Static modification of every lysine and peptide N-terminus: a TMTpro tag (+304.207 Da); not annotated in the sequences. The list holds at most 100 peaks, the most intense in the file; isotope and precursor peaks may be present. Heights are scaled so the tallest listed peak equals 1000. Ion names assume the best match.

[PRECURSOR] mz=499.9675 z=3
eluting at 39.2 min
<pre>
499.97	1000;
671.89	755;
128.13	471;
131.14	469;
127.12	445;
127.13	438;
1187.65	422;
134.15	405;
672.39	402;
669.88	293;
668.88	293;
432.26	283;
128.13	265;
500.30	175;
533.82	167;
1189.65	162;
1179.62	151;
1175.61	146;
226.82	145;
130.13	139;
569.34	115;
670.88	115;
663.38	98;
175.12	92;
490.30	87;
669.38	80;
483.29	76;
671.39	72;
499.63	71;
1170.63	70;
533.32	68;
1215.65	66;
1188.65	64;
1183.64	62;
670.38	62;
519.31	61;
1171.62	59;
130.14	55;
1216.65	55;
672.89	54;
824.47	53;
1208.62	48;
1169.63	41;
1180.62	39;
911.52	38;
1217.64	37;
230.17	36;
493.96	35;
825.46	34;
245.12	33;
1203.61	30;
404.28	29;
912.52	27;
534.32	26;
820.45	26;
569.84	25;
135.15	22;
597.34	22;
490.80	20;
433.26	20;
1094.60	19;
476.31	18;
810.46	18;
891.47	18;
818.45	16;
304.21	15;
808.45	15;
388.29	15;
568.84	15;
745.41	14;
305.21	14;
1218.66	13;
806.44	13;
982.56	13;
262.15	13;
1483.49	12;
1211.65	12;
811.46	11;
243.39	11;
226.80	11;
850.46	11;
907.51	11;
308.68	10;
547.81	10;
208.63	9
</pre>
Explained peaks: 175.12 (y_1 +R) | 262.15 (y_2 +S) | 432.26 (y_4 +AV) | 490.30 (y_6^2+ +KD) | 1094.60 (y_7 +D) | 547.81 (y_7^2+) | 404.28 (b_1 +V) | 519.31 (b_2 +D) | 476.31 (b_3^2+ +K) | 533.82 (b_4^2+ +D) | 569.34 (b_5^2+ +A) | 245.12 (y_2-NH3) | 493.96 (precursor-H2O^3+) | 499.97 (precursor^3+) | 305.21 (whole tag) | 127.12 (tag reporter) | 127.13 (tag reporter) | 128.13 (tag reporter) | 128.13 (tag reporter) | 130.13 (tag reporter) | 130.14 (tag reporter) | 131.14 (tag reporter) | 134.15 (tag reporter) | 135.15 (tag reporter) | 433.26 (y_4 isotope) | 490.80 (y_6^2+ isotope) | 500.30 (precursor^3+ isotope) | 534.32 (b_4^2+ isotope) | 569.84 (b_5^2+ isotope)
Best candidate: VDKDAVSR
ID confidence: very strong, 99%
Lower-ranked matches: none
Formula: C52[13C]14H114N14[15N]4O20 | Monoisotopic mass: 1496.8808 Da | Error: -0.1 ppm | Bonds covered: 7 of 7 | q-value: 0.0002 | Precursor neutral mass: 1496.881 Da | Order not fixed by the main ion series: none

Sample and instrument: Protease used: trypsin. For these measurements the instrument was Orbitrap Fusion Lumos.